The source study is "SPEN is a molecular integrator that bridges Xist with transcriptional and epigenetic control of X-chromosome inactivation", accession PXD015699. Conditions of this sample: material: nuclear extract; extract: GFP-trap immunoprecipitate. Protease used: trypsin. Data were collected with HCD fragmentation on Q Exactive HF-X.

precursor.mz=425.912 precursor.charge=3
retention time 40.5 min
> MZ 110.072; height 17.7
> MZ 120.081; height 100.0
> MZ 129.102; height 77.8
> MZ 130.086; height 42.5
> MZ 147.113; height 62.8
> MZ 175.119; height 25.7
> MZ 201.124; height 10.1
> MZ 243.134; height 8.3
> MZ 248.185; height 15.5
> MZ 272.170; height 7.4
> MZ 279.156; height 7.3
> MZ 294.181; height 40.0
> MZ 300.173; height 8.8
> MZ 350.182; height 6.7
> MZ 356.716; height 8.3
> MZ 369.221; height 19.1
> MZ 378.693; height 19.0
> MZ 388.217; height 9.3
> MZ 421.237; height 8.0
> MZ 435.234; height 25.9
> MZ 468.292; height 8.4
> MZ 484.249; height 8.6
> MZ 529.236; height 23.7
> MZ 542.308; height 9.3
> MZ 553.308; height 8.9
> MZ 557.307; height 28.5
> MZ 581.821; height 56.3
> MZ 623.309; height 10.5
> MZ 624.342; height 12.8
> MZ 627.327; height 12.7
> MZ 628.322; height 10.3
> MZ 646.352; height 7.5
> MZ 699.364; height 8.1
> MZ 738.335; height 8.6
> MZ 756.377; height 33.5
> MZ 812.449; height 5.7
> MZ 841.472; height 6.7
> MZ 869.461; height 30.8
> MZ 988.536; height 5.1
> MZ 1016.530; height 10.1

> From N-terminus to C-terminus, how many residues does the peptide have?
The peptide has 10 residues.

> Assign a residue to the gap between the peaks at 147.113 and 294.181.
The gap equals 147.068 and corresponds to phenylalanine (F), which has a residue mass of 147.068.

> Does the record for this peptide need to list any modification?
None to report.

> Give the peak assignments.
120.081  imm F
129.102  y1-18
147.113  y1
581.821  y9^2
130.086  y1-17
294.181  y2
869.461  b7
435.234  b7^2
110.072  imm H
627.327  b5
388.217  y9^3
553.308  y8^2
243.134  int. IE
812.449  y6

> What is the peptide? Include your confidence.
IGHRYIEIFK
Confidence in the match: 0.95